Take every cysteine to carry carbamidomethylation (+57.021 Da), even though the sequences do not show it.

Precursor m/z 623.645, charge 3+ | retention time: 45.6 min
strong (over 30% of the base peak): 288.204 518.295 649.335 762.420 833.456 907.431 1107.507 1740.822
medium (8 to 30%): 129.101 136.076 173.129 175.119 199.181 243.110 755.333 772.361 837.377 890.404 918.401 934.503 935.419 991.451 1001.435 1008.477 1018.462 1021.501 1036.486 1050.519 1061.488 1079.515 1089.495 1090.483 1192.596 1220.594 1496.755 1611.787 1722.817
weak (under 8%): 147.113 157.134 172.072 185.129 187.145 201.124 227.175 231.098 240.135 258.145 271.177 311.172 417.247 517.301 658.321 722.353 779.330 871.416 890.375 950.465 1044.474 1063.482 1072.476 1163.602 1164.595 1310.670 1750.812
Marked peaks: y1 +R = 175.12 | y2 +L = 288.20 | y3 +E = 417.25 | y4 +T = 518.30 | y5 +M = 649.34 | y6 +L = 762.42 | y7 +A = 833.46 | y8 +T = 934.50 | y12 = 1496.76 | y13 +D = 1611.79 | y14 +E = 1740.82 | b2 +KE = 258.15 | b5 +DRE = 658.32 | b6 +N = 772.36 | b7 +Y = 935.42 | b9 +TA = 1107.51 | b10 +L = 1220.59 | y2-NH3 = 271.18 | y14-H2O = 1722.82 | b2-H2O = 240.14 | b6-NH3 = 755.33 | b7-NH3 = 918.40 | b8-H2O = 1018.46 | b9-H2O = 1089.50 | b9-NH3 = 1090.48 | a7 = 907.43 | a9 = 1079.52 | a10 = 1192.60 | int. AL-CO = 157.13 | int. AL = 185.13 | int. TE = 231.10 | imm(Y) = 136.08
Putative peptide: KEDRENYTALMTELR
Match probability: 99%
Alternative assignments: -
Modifications: none
Molecular formula: C78H129N23O28S
Calculated mass: 1867.9098 Da
Cleavages seen: 13 of 14
Neutral mass: 1867.913 Da
Order not fixed by the main ion series: R4-E5

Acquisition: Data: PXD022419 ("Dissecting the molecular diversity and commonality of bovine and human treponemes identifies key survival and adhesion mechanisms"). Experimental condition: organism: Treponema phagedenis; material: cell pellet. Peptides were generated by digestion with trypsin. These spectra were measured on Q Exactive.